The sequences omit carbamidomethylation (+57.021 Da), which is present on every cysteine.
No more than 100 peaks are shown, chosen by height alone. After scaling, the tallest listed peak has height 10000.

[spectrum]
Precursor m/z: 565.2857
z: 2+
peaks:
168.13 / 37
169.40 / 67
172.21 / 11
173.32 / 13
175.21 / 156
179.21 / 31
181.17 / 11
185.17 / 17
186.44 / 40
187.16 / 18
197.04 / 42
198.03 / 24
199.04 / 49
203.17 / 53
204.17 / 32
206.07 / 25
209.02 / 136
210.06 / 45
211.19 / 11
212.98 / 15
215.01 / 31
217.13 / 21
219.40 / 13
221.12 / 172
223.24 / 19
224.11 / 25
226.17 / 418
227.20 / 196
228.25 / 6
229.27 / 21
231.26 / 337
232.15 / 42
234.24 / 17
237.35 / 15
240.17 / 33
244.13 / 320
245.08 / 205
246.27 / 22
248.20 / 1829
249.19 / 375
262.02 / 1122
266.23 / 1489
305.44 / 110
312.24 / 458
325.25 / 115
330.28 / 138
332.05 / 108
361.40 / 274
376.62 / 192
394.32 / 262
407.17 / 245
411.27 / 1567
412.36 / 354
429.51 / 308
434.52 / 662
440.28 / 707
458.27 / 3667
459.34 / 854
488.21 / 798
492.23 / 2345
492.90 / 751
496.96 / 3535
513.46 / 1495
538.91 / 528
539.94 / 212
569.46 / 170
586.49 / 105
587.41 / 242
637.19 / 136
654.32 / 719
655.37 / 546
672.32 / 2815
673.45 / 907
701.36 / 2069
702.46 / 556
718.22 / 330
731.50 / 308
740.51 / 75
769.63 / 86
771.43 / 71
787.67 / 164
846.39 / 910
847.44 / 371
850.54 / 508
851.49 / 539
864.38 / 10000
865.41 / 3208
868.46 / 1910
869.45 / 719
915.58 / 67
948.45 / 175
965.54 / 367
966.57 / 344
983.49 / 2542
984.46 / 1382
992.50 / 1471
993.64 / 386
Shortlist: {"HKYNEPVDK": "99%"}
Modifications: none
Backbone bonds with an ion: 7 of 8
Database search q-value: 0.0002
Organism: Bacillus subtilis
Measured neutral mass: 1128.557 Da
Order taken from the database: P6-V7
Ion assignments: y2-H2O (244.13), b2-H2O (248.20), y2 (262.02), b2 (266.23), b3-H2O (411.27), b3-H2O 13C (412.36), y4-H2O (440.28), y4 (458.27), y4 13C (459.34), b8^2 (492.23), y8^2 (496.96), y5 (587.41), b5-H2O (654.32), b5 (672.32), b5 13C (673.45), y6 (701.36), y6 13C (702.46), y7-H2O (846.39), b7-H2O (850.54), b7-NH3 (851.49), y7 (864.38), y7 13C (865.41), b7 (868.46), b7 13C (869.45), b8-H2O (965.54), b8 (983.49), b8 13C (984.46), y8 (992.50), y8 13C (993.64)

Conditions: Biological source: Bacillus subtilis subsp. subtilis str. 168. Experimental condition: strain: 168; material: cells; medium: LB; extract: anti-FLAG affinity pull-down, in-gel tryptic digest. Protein digestion was performed with trypsin. For these measurements the instrument was Q Exactive Plus. Fragments were measured at unit resolution, so match them within 0.5 m/z.